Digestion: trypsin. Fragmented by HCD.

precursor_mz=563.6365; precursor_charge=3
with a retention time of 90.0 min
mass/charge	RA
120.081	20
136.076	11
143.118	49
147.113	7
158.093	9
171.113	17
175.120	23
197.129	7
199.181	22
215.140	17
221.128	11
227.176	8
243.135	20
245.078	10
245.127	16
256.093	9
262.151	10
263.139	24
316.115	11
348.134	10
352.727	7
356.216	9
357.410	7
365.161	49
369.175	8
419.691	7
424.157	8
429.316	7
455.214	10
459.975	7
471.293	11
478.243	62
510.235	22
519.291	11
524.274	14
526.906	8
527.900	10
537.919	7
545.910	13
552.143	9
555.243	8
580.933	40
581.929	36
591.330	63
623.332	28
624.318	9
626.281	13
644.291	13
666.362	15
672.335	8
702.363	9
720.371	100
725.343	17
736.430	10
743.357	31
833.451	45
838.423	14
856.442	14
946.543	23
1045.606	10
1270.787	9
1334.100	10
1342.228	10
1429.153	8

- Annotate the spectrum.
  * 175.120 = y1 +R
* 262.151 = y2 +S
* 365.161 = y3 +C
* 478.243 = y4 +L
* 591.330 = y5 +I
* 720.371 = y6 +E
* 833.451 = y7 +I
* 946.543 = y8 +L
* 1045.606 = y9 +V
* 171.113 = b2 +GL
* 644.291 = b7
* 743.357 = b8 +V
* 856.442 = b9 +L
* 158.093 = y1-NH3
* 245.127 = y2-NH3
* 348.134 = y3-NH3
* 702.363 = y6-H2O
* 555.243 = b6-H2O
* 626.281 = b7-H2O
* 725.343 = b8-H2O
* 143.118 = a2
* 199.181 = LI-CO internal
* 215.140 = IE-CO internal
* 227.176 = LI internal
* 243.135 = IE internal
* 245.078 = DE internal
* 316.115 = DEA internal
* 356.216 = LIE internal

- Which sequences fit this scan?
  {"GLGTDEAVLIEILCSR": 0.99}